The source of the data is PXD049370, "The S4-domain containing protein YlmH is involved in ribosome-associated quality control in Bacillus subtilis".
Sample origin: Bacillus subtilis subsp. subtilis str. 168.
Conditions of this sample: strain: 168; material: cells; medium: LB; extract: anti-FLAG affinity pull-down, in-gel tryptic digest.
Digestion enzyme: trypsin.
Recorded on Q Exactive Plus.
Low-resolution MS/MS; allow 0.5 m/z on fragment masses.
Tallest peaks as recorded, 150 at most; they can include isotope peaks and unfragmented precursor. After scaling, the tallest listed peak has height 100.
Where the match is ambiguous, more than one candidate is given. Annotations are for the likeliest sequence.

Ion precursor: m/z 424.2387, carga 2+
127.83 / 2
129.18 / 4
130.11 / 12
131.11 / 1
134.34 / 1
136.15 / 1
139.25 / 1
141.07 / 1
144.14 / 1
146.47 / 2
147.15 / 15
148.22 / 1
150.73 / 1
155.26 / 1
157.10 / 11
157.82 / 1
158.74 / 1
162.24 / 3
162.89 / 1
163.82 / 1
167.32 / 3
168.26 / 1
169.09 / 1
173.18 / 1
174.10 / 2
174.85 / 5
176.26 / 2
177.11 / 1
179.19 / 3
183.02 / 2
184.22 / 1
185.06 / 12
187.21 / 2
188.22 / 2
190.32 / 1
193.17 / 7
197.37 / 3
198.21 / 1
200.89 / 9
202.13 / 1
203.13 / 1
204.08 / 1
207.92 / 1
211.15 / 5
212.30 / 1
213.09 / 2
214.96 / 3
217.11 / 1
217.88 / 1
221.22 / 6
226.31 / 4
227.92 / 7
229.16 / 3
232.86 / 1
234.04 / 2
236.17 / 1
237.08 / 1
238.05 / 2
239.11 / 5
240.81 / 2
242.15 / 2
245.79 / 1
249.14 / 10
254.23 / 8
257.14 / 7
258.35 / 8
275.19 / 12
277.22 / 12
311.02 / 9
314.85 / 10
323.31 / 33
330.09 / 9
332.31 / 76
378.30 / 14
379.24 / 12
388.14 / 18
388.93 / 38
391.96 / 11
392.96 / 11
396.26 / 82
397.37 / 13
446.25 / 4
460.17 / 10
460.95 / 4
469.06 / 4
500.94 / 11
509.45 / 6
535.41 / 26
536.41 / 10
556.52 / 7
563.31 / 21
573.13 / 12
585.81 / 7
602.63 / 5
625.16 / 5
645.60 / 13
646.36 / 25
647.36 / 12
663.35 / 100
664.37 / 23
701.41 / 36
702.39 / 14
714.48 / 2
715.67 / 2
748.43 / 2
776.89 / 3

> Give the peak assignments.
147.15 [y1], 275.19 [y2], 388.14 [y3], 535.41 [y4], 663.35 [y5], 332.31 [y5++], 388.93 [y6++], 185.06 [b2], 460.17 [b4], 573.13 [b5], 701.41 [b6], 129.18 [y1-H2O], 130.11 [y1-NH3], 257.14 [y2-H2O], 646.36 [y5-NH3], 157.10 [a2], 536.41 [y4 M+1], 647.36 [y5-NH3 M+1], 664.37 [y5 M+1], 702.39 [b6 M+1]

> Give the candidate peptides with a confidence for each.
ALQM(+15.99)IQK, very strong, 99%

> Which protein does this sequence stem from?
Uncharacterized protein YtoI (ytoI, O34921), residues 305 to 311.

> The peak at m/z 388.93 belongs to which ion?
The signal at m/z 388.93 corresponds to y6++, namely the last 6 residues (LQMIQK), charge 2+.

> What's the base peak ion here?
That's y5 at m/z 663.35, in other words the last 5 residues (QMIQK), charge 1+.